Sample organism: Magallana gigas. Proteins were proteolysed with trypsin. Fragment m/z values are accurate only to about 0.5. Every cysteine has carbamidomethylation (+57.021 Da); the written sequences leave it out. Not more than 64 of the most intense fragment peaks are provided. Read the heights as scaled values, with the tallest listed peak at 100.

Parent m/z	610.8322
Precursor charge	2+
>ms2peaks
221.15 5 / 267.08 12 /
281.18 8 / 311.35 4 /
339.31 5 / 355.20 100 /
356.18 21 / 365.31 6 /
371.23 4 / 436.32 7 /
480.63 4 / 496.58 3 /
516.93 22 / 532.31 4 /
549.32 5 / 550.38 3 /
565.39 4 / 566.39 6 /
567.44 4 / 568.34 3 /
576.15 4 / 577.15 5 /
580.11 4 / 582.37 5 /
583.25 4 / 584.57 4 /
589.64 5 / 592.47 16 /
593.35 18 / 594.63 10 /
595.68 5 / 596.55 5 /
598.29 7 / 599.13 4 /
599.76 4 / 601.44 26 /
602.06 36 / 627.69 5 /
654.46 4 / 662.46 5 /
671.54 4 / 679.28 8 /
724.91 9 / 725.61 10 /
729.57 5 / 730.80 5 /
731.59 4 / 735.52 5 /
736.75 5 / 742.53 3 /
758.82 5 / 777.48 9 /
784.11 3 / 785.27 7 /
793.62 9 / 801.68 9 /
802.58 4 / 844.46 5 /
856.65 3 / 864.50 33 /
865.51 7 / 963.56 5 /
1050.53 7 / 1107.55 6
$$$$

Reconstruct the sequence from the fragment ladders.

Converting the precursor at m/z 610.8322 (2+) to neutral mass gives 1219.650 Da.

y ladder from the C-terminus, baseline water + proton = 19.018:
y? 365.31: +346.29 = a gap, perhaps C(+57.02) + W
y? 436.32: +71.01 = A
y? 549.32: +113.00 = L/I
y? 662.46: +113.14 = L/I
y? 777.48: +115.02 = D
y? 864.50: +87.02 = S
y? 963.56: +99.06 = V
y? 1050.53: +86.97 = S
y? 1107.55: +57.02 = G
From: last y ion; to: whole peptide (MH+); difference: 113.11 = L/I

These singly charged ions give only part of the sequence: LGSVSDLLA{346.29}. Each L may be isoleucine.

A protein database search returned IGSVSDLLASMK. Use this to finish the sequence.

346.29: SMK, 346.167 by calculation
Peptide mass: 1219.648 Da (calculated).

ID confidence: confident
Matched peaks: 365.31 = y3 +SMK; 436.32 = y4 +A; 549.32 = y5 +L; 662.46 = y6 +L; 777.48 = y7 +D; 864.50 = y8 +S; 963.56 = y9 +V; 1050.53 = y10 +S; 1107.55 = y11 +G; 856.65 = b9; 532.31 = y5-17; 516.93 = y10-18^2; 339.31 = b4-18; 654.46 = b7-18; 602.06 = precursor-18^2; 865.51 = y8 iso1